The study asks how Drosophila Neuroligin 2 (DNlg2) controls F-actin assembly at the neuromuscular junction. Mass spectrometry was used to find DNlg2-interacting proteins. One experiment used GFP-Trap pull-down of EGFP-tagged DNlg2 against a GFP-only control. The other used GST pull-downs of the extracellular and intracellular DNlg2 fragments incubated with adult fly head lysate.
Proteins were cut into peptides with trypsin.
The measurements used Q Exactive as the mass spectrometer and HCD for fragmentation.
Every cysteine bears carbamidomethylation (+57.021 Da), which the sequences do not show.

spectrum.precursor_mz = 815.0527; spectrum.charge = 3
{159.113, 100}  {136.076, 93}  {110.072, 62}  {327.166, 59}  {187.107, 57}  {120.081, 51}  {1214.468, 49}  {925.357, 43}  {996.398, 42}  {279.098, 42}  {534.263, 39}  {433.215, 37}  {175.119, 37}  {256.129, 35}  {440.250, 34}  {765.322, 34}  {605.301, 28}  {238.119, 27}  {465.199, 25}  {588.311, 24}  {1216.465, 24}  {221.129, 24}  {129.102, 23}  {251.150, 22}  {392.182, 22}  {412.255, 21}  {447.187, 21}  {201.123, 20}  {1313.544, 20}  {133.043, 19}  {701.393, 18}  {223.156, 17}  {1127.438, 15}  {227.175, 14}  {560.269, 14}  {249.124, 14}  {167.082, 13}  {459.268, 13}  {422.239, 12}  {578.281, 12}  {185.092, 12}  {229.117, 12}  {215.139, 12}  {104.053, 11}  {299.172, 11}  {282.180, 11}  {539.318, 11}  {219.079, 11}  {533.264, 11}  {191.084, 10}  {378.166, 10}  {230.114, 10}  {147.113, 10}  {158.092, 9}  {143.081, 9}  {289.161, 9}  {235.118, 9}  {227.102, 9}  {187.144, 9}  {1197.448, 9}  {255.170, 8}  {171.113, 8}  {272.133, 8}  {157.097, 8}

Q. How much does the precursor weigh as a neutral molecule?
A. From (m/z − 1.00728) × 3 we get 2442.136 Da.

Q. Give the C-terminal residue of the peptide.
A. R (arginine).

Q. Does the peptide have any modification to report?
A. Negative.

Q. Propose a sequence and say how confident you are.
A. SVYDLLPSAALVSMACCATGSNR
Est. probability: 0.99

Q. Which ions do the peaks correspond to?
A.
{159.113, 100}[a2]  {136.076, 93}[Y immonium]  {110.072, 62}[?]  {327.166, 59}[internal PSAA]  {187.107, 57}[b2]  {120.081, 51}[?]  {1214.468, 49}[y11]  {925.357, 43}[y8]  {996.398, 42}[y9]  {279.098, 42}[internal YD]  {534.263, 39}[y5]  {433.215, 37}[y4]  {175.119, 37}[y1]  {256.129, 35}[internal PSA]  {440.250, 34}[internal PSAAL]  {765.322, 34}[y7]  {605.301, 28}[y6]  {238.119, 27}[internal PSA-18]  {465.199, 25}[b4]  {588.311, 24}[?]  {1216.465, 24}[?]  {221.129, 24}[?]  {129.102, 23}[?]  {251.150, 22}[?]  {392.182, 22}[internal YDL]  {412.255, 21}[?]  {447.187, 21}[b4-18]  {201.123, 20}[internal DL-28]  {1313.544, 20}[y12]  {133.043, 19}[C(cam) immonium]  {701.393, 18}[?]  {223.156, 17}[?]  {1127.438, 15}[y10]  {227.175, 14}[internal LL]  {560.269, 14}[b5-18]  {249.124, 14}[?]  {167.082, 13}[internal PS-18]  {459.268, 13}[?]  {422.239, 12}[?]  {578.281, 12}[b5]  {185.092, 12}[internal PS]  {229.117, 12}[internal DL]  {215.139, 12}[?]  {104.053, 11}[M immonium]  {299.172, 11}[?]  {282.180, 11}[?]  {539.318, 11}[internal PSAALV]  {219.079, 11}[internal SM]  {533.264, 11}[?]  {191.084, 10}[internal SM-28]  {378.166, 10}[internal VYD]  {230.114, 10}[internal SAA]  {147.113, 10}[?]  {158.092, 9}[y1-17]  {143.081, 9}[internal AA]  {289.161, 9}[y2]  {235.118, 9}[?]  {227.102, 9}[?]  {187.144, 9}[?]  {1197.448, 9}[y11-17]  {255.170, 8}[?]  {171.113, 8}[?]  {272.133, 8}[y2-17]  {157.097, 8}[internal PS-28]

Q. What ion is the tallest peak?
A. The signal at m/z 159.113 is annotated a2: the first 2 residues (SV), charge 1+, minus CO.

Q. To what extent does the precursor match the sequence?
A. Calculation gives m/z 815.0520, hence an error of +0.9 ppm.